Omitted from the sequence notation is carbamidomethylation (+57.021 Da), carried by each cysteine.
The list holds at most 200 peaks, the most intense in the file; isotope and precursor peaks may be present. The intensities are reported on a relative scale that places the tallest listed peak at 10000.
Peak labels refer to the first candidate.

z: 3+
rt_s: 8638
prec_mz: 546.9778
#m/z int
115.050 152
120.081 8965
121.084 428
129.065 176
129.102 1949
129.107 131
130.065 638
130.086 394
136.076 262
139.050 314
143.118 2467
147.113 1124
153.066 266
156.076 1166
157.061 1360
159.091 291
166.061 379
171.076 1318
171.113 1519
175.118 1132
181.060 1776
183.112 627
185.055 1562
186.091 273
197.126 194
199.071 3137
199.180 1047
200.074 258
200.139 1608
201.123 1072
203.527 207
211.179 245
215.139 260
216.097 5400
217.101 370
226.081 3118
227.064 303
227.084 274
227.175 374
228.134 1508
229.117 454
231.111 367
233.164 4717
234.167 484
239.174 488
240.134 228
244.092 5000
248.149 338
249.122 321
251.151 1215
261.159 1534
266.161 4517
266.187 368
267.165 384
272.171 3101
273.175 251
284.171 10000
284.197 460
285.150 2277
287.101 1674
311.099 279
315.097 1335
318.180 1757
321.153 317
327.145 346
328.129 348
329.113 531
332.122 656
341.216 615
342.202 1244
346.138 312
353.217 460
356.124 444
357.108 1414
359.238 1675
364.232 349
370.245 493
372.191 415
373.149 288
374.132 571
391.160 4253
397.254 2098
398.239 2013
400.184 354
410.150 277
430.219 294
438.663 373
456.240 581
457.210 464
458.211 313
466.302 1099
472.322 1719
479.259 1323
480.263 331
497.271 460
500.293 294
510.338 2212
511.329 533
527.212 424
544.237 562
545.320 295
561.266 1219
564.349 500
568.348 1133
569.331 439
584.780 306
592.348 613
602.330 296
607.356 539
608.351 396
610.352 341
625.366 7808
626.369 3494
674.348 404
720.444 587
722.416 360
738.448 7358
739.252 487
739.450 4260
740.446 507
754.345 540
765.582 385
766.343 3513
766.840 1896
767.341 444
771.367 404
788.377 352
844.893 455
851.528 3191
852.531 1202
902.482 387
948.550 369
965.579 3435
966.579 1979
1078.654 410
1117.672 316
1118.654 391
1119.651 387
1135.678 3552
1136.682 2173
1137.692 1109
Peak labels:
- y2, 284.171
- Imm-F, 120.081
- y5, 625.366
- y6, 738.448
- a2, 216.097
- b2, 244.092
- internal FI-CO, 233.164
- y2-H2O, 266.161
- y6 M+1, 739.450
- b3, 391.160
- y10, 1135.678
- y5 M+1, 626.369
- y8, 965.579
- y7, 851.528
- b2-H2O, 226.081
- internal IG-CO, 143.118
- y4, 510.338
- y10 M+1, 1136.682
- y3, 397.254
- internal IGLN, 398.239
- y8 M+1, 966.579
- y1-H2O, 129.102
- internal FIG, 318.180
- internal LN-CO, 200.139
- internal FI, 261.159
- internal IG, 171.113
- internal LN, 228.134
- internal DLIH, 479.259
- internal LLD, 342.202
- b5, 561.266
- internal IH, 251.151
- y7 M+1, 852.531
- y10²⁺, 568.348
- y1, 147.113
- y10 M+2, 1137.692
- internal LD-CO, 201.123
- internal LL-CO, 199.180
- internal LNL, 341.216
- y6-H2O, 720.444
- internal NLLD, 456.240
- b3-NH3, 374.132
- b5-NH3, 544.237
- y5-H2O, 607.356
- internal FI-CO M+1, 234.167
- internal IGL, 284.197
- internal LD, 229.117
- Imm-F M+1, 121.084
- y9, 1078.654
- b7-NH3, 771.367
- b6, 674.348
- y1-NH3, 130.086
- y10-NH3, 1118.654
- y10-NH3 M+1, 1119.651
- y2-H2O M+1, 267.165
- internal LL, 227.175
- a2 M+1, 217.101
- y8-NH3, 948.550
- internal LIH, 364.232
- internal DLIH M+1, 480.263
- y10-H2O, 1117.672
- b2-NH3, 227.064
- b3-H2O, 373.149
- b2-H2O M+1, 227.084
Proposed sequence: NEFIGLNLLDLIHK, confident
Modified residues: none
Elemental formula: C76H123N19O21
Intensity explained: 70%
Cleavages seen: 12 of 13
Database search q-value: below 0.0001
Organism: Mytilus edulis
Residues the ladder does not order: N1-E2

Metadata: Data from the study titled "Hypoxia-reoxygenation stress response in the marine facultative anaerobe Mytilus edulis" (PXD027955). Organism(s): Mytilus edulis. The sample: material: digestive gland mitochondria; extract: phosphoprotein enrichment; treatment: hypoxia-reoxygenation (10 min anoxia, 15 min reoxygenation). Protease for the digest: trypsin. Spectra were acquired on Q Exactive.